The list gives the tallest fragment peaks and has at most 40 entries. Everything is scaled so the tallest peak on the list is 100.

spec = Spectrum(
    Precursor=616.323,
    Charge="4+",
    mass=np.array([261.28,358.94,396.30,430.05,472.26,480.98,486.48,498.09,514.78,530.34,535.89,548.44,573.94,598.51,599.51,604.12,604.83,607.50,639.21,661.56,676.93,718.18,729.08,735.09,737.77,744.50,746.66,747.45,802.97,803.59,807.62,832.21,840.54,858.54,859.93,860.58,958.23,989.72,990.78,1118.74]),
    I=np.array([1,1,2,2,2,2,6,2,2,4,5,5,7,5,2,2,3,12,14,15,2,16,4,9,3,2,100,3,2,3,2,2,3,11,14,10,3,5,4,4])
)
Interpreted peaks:
- 661.56: y11++
- 718.18: y12++
- 746.66: y13++
- 498.09: y13+++
- 802.97: y14++
- 535.89: y14+++
- 859.93: y16++
- 958.23: y18++
- 639.21: y18+++
- 735.09: y21+++
- 548.44: b5
- 744.50: b7
- 858.54: b9
- 514.78: b11++
- 840.54: b9-H2O
Proposed peptide: FLSSLPVGGIGLDFVHDNGYNLK
Match confidence: 50%
Alternatives: FLSSLPVGGLGLDFVHDNGYNLK (confidence 50%)
Measured neutral mass: 2461.263 Da

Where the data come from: This sample is of Staphylococcus aureus subsp. aureus str. Newman origin. The sample: strain: Newman; material: cells; medium: chemically defined medium without methionine; treatment: methionine addition after methionine deprivation; dose: 10 mM methionine. The protease here was trypsin. MS2 resolution: low (0.5 m/z tolerance).